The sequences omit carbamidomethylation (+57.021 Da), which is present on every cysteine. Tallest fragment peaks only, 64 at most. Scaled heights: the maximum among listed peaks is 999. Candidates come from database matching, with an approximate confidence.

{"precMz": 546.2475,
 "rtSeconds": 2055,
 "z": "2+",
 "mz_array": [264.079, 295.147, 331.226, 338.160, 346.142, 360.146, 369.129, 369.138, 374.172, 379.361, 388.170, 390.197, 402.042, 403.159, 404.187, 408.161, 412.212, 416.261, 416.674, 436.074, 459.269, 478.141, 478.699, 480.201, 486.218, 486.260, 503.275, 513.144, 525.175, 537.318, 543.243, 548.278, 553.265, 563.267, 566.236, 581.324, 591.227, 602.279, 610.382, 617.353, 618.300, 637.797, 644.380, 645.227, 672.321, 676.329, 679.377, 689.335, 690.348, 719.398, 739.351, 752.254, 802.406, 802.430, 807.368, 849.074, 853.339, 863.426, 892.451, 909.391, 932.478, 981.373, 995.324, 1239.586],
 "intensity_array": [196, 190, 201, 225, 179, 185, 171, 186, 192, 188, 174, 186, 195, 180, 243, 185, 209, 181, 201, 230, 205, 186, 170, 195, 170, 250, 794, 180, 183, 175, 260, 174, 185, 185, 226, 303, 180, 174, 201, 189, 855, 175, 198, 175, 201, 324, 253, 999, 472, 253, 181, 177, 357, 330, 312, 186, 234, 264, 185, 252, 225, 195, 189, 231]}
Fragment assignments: y3 +QDK (390.20), y4 +L (503.28), y5 +D (618.30), y6 +A (689.34), b3 +CEL (403.16)
Best hit: CELADLQDK, probability 99%
Formula: C44H74N12O18S
Calculated mass: 1090.4965 Da
Precursor mass error: -14.7 ppm
Intensity explained: 19%
Cleavages seen: 4 of 8
Neutral mass: 1090.480 Da
Cleavage: one end was not made by the enzyme
Stretches of unproven order: C1-L3, Q7-K9

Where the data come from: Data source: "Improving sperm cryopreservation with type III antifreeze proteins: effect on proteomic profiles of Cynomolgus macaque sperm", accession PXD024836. Sample details: organism: Macaca fascicularis; material: sperm. Proteins were proteolysed with trypsin. The experiment used timsTOF Pro as its mass spectrometer.